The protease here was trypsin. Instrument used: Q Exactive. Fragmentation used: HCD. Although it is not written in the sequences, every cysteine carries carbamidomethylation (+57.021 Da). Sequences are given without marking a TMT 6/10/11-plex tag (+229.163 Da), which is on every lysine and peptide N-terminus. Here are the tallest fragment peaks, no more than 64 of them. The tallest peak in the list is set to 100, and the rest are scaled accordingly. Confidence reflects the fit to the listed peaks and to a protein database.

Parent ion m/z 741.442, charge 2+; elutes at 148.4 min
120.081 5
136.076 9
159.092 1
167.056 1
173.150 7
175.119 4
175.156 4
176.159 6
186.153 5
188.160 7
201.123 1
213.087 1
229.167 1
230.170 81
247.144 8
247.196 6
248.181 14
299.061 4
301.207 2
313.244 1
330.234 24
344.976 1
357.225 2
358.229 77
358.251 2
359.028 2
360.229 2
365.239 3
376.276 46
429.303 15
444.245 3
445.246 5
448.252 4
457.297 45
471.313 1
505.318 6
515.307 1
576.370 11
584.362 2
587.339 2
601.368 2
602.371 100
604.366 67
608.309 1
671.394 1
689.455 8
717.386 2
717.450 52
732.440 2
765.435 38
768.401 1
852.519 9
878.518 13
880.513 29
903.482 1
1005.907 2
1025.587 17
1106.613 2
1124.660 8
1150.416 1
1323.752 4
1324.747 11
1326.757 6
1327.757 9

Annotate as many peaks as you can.
y1 376.276
y2 505.318
y3 602.371
y4 765.435
y5 878.518
y6 1025.587
y7 1124.660
b1 358.229
b2 457.297
b3 604.366
b4 717.450
b5 880.513
b7 1106.613
y3-H2O 584.362
b3-NH3 587.339
a1 330.234
a2 429.303
a3 576.370
a4 689.455
a5 852.519
prec-H2O++ 732.440
VF internal 247.144
VFL internal 360.229
imm. F 120.081
imm. Y 136.076
cleaved tag 230.170

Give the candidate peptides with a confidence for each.
1) QVFLYPEK 99%